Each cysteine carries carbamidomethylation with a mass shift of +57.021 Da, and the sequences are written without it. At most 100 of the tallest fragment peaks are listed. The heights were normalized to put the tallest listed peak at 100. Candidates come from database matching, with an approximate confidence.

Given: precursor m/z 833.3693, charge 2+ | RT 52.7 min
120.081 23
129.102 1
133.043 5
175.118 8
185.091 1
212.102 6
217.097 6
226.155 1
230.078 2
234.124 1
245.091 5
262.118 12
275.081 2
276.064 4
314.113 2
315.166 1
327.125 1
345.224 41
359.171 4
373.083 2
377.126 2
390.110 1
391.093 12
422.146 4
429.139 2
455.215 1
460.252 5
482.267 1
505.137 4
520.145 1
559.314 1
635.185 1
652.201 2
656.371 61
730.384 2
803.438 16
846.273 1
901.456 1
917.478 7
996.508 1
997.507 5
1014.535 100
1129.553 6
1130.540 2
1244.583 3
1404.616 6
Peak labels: 1014.535 = y9; 656.371 = y6; 345.224 = y3; 120.081 = imm. F; 803.438 = y7; 262.118 = b2; 391.093 = internal CDD; 175.118 = y1; 917.478 = y8; 1404.616 = y12; 212.102 = internal PN; 1129.553 = y10; 133.043 = imm. C(cam); 997.507 = y9-NH3; 460.252 = y4; 245.091 = b2-NH3; 422.146 = b3; 359.171 = internal PNF; 505.137 = internal NCDD; 276.064 = internal CD; 1244.583 = y11; 652.201 = b5; 275.081 = internal NC; 234.124 = a2; 520.145 = b4-NH3; 846.273 = b7-NH3; 559.314 = y5
Peptide: FNCDDPNFPVDGLR
Match confidence: 0.99
Molecular formula: C72H104N20O24S
Theoretical neutral mass: 1664.7253 Da
Share of listed intensity explained: 92%
Bonds covered: 11 of 13
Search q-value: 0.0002
Source protein: Sodium/potassium-transporting ATPase subunit alpha (LOC411083, A0A7M7IHQ2)
Position in protein: 589-602
Taxon: Apis mellifera
Precursor neutral mass: 1664.724 Da

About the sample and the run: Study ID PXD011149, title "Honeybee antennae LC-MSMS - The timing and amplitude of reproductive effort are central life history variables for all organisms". The analysed material came from Apis mellifera. Nurse bee antennae homogenized in liquid nitrogen, urea/thiourea/CHAPS lysis, trypsin digestion, high pH reversed-phase fractionation into 7 fractions; nano-LC-MS/MS on Q Exactive HF with EASY-nLC 1200; label-free quantification in PEAKS. The peptides result from digestion with trypsin.